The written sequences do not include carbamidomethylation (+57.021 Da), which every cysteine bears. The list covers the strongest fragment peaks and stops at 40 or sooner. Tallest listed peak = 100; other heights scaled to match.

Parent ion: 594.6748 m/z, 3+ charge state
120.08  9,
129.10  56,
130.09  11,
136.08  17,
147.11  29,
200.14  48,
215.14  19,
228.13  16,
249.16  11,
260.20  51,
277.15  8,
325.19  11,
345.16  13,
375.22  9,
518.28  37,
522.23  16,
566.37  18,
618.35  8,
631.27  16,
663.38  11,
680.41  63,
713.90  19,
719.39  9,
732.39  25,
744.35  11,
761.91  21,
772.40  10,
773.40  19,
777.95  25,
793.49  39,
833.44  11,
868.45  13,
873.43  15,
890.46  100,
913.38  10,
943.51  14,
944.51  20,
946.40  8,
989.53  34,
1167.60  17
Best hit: NIKPLNIVGNTDKDIK
Probability: 0.99
Other contenders: n/a
Molecular formula: C78H136N22O25
Calculated monoisotopic mass: 1781.0047 Da
Precursor error: -1.2 ppm
Explained intensity: 67%
Bonds covered: 12 of 15
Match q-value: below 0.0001
Protein: UDP-N-acetylmuramoyl-L-alanyl-D-glutamate--2,6-diaminopimelate ligase (murE, A0A2A6EFE5)
Taxon: Prevotella intermedia
Order not fixed by the main ion series: N1-I2, P4-L5, D12-K13
What each peak is: 147.11 is y1; 260.20 is y2; 375.22 is y3; 618.35 is y5; 719.39 is y6; 833.44 is y7; 890.46 is y8; 989.53 is y9; 713.90 is y13^2; 777.95 is y14^2; 228.13 is b2; 566.37 is b5; 680.41 is b6; 793.49 is b7; 761.91 is b14^2; 129.10 is y1-H2O; 130.09 is y1-NH3; 873.43 is y8-NH3; 663.38 is b6-NH3; 200.14 is a2; 325.19 is int. PLN

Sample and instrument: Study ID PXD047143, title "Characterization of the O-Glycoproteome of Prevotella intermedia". The sample comes from Prevotella intermedia ATCC 25611 = DSM 20706. Digested with trypsin. What were the spectra measured on? Orbitrap Fusion Lumos.